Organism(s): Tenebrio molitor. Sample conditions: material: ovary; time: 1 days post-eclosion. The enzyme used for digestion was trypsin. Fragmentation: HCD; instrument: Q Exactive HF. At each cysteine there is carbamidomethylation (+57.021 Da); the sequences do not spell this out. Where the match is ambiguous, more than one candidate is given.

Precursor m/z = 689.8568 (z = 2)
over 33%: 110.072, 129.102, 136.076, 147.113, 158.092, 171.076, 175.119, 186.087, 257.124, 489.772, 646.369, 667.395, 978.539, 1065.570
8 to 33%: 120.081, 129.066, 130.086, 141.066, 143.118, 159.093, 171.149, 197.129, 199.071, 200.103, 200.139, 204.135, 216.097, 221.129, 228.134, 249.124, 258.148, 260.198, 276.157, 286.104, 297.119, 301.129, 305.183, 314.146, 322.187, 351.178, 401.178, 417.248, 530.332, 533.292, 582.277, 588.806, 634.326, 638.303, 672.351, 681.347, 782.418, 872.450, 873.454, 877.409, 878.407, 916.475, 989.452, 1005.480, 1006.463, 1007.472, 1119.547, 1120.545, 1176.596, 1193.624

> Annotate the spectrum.
175.119: y1, 417.248: y3, 530.332: y4, 667.395: y5, 782.418: y6, 978.539: y8, 489.772: y8 2+, 1065.570: y9, 533.292: y9 2+, 1193.624: y10, 186.087: b2, 314.146: b3, 401.178: b4, 1176.596: y10-NH3, 588.806: y10-NH3 2+, 297.119: b3-NH3, 158.092: a2, 681.347: prec-NH3 2+, 197.129: int PV, 200.103: int AQ, 216.097: int QS, 110.072: Imm-H

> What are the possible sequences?
NAQSPVDHLLER (99%)

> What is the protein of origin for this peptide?
Enoyl reductase (ER) domain-containing protein (GEV33_014167, A0A8J6H7D6), residues 703 to 714.

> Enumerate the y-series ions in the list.
y1, y3, y4, y5, y6, y8, y9 and y10.